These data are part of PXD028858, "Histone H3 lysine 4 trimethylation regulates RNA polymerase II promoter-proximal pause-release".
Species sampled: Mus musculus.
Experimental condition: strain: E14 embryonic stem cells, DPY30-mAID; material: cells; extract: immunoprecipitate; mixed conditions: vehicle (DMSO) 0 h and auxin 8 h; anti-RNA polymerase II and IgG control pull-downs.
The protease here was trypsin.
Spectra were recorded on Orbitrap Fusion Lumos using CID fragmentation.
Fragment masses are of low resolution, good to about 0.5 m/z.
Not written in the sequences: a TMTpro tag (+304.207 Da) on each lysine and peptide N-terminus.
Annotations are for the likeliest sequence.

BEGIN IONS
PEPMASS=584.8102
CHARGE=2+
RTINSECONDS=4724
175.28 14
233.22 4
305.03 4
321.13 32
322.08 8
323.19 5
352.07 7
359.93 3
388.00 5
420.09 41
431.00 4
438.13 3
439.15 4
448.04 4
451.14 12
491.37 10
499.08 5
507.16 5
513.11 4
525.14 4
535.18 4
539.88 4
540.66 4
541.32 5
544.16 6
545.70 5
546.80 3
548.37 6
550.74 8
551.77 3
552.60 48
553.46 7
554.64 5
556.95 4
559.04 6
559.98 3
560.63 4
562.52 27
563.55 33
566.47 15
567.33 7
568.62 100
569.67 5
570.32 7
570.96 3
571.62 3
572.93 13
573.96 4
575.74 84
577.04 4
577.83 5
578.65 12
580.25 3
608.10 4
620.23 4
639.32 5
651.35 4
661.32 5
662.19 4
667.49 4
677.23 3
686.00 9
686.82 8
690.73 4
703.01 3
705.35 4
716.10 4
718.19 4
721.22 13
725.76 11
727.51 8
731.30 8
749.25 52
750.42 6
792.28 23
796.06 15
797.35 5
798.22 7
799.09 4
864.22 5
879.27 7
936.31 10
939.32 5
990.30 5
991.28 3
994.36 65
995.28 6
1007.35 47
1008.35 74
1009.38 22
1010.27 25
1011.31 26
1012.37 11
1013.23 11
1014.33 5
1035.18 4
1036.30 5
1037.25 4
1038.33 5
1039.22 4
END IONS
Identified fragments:
420.09,b1
448.04,y4
507.16,b2
544.16,y5-NH3
575.74,precursor-H2O²⁺
580.25,a3
608.10,b3
721.22,b4
731.30,y7-H2O
749.25,y7
750.42,y7 iso1
792.28,b5
879.27,b6
994.36,b7
995.28,b7 iso1
Leading candidate: DSTLASDR, highly likely, 95%
PTMs: only the fixed ones
Calculated mass: 1167.6056 Da
Matched intensity: 27%
Bond coverage: 7 of 7
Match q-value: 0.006
From protein: ATP-dependent DNA helicase Q5 (Recql5, Q8VID5)
Protein's organism: Mus musculus
Residues whose order the peaks leave open: none